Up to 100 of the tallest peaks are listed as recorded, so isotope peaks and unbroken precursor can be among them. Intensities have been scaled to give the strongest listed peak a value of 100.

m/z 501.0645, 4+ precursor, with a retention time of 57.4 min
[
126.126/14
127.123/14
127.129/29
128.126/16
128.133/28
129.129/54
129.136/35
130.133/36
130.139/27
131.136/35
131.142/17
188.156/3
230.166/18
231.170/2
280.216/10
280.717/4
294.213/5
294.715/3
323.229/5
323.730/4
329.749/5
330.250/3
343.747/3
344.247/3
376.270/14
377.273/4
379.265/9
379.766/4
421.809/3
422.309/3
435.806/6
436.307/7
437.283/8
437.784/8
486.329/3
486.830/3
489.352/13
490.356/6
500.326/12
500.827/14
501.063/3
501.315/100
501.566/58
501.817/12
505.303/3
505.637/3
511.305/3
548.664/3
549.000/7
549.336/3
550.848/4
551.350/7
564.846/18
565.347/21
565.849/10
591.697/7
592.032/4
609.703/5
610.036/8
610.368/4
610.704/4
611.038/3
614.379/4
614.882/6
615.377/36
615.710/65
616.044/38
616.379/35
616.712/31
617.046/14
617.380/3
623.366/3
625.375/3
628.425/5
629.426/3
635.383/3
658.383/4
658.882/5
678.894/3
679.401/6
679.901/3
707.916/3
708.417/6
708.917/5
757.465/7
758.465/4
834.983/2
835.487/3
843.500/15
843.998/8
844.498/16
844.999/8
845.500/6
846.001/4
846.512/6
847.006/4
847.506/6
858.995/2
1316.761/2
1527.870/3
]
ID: [TMT6plex]-K[TMT6plex]VALEEVERLK[TMT6plex] - confident
Calculated mass: 2000.2602 Da; Precursor error: -15.6 ppm; Matched intensity: 44%; Backbone bonds with an ion: 9 of 10; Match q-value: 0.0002; Source protein: Plectin (Plec, Q9QXS1); Residues: 2150-2160; Taxon: Mus musculus; Observed mass: 2000.229 Da; Stretches of unproven order: none
Matched peaks: 126.126: reporter ion, 127.123: reporter ion, 127.129: reporter ion, 128.126: reporter ion, 128.133: reporter ion, 129.129: reporter ion, 129.136: reporter ion, 130.133: reporter ion, 130.139: reporter ion, 131.136: reporter ion, 131.142: reporter ion, 230.166: whole tag, 231.170: whole tag isotope, 294.213: b1++, 294.715: b1++ isotope, 323.229: y3++, 323.730: y3++ isotope, 343.747: b2++, 344.247: b2++ isotope, 376.270: y1, 377.273: y1 isotope, 379.265: b3++, 379.766: b3++ isotope, 435.806: b4++, 437.283: y5++, 437.784: y5++ isotope, 489.352: y2, 490.356: y2 isotope, 501.063: parent++++, 564.846: b6++, 565.347: b6++ isotope, 565.849: b6++ 2nd isotope, 614.379: b7++, 628.425: y3-NH3, 629.426: y3-NH3 isotope, 658.383: y9++, 658.882: y9++ isotope, 678.894: b8++, 707.916: y10++, 757.465: y4-NH3, 758.465: y4-NH3 isotope

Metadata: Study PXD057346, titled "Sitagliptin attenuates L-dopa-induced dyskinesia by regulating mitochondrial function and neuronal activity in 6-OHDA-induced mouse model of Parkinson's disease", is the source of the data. The biological source of the sample is Mus musculus. Recorded for this sample: run type: fraction series; material: striatum; mixed conditions: vehicle + L-dopa and sitagliptin + L-dopa; fraction: fraction 11. Proteins were proteolysed with trypsin. Note that the data were acquired on Orbitrap Exploris 240 with HCD fragmentation.